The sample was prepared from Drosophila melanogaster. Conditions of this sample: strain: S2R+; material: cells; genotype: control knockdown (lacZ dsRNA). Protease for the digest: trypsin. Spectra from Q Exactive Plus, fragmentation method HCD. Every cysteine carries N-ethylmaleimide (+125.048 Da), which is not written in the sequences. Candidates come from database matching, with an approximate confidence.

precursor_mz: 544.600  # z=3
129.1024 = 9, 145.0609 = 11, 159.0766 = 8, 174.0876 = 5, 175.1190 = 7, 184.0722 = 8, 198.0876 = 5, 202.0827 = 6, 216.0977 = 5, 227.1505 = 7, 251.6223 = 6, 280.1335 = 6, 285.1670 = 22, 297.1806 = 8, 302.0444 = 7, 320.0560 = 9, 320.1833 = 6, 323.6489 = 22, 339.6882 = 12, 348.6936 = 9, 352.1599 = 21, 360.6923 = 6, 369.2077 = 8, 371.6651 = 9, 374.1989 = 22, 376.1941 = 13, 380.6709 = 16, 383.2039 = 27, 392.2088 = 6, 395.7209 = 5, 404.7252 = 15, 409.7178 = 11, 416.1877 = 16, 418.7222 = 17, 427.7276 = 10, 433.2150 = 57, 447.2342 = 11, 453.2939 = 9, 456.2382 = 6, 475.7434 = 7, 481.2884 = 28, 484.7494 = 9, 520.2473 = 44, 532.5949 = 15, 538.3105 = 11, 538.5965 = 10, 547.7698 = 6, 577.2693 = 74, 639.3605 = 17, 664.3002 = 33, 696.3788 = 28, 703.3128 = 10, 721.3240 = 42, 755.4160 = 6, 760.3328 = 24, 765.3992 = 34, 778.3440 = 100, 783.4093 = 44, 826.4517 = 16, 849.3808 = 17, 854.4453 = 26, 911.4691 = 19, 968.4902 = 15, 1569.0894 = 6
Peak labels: 175.12 -> y1 +R; 376.19 -> y4 +GSG; 433.22 -> y5 +G; 520.25 -> y6 +S; 577.27 -> y7 +G; 664.30 -> y8 +S; 721.32 -> y9 +G; 778.34 -> y10 +G; 849.38 -> y11 +A; 285.17 -> b2 +RQ; 481.29 -> b4 +PV; 538.31 -> b5 +G; 639.36 -> b6 +T; 320.18 -> b6++; 696.38 -> b7 +G; 348.69 -> b7++; 783.41 -> b8 +S; 392.21 -> b8++; 854.45 -> b9 +A; 427.73 -> b9++; 911.47 -> b10 +G; 456.24 -> b10++; 968.49 -> b11 +G; 484.75 -> b11++; 416.19 -> y5-NH3; 251.62 -> y6-H2O++; 280.13 -> y7-H2O++; 323.65 -> y8-H2O++; 703.31 -> y9-H2O; 352.16 -> y9-H2O++; 760.33 -> y10-H2O; 380.67 -> y10-H2O++; 339.69 -> b7-H2O++; 765.40 -> b8-H2O; 383.20 -> b8-H2O++; 418.72 -> b9-H2O++; 447.23 -> b10-H2O++; 475.74 -> b11-H2O++; 547.77 -> b13-H2O++; 453.29 -> a4; 755.42 -> a8; 826.45 -> a9; 538.60 -> p-H2O+++; 145.06 -> internal-GS; 159.08 -> internal-GT; 184.07 -> internal-GGS-H2O; 198.09 -> internal-GTG-H2O; 202.08 -> internal-GGS; 216.10 -> internal-GTG
Best candidate: RQPVGTGSAGGSGSGGSGR - 99%
Elemental formula: C62H106N26O26; Explained intensity: 87%; From protein: LP18708p (nocte, Q9W2U7); Taxon: Drosophila melanogaster; Precursor neutral mass: 1630.778 Da; Order not shown by the fragments: R1-Q2, P3-V4, G16-G18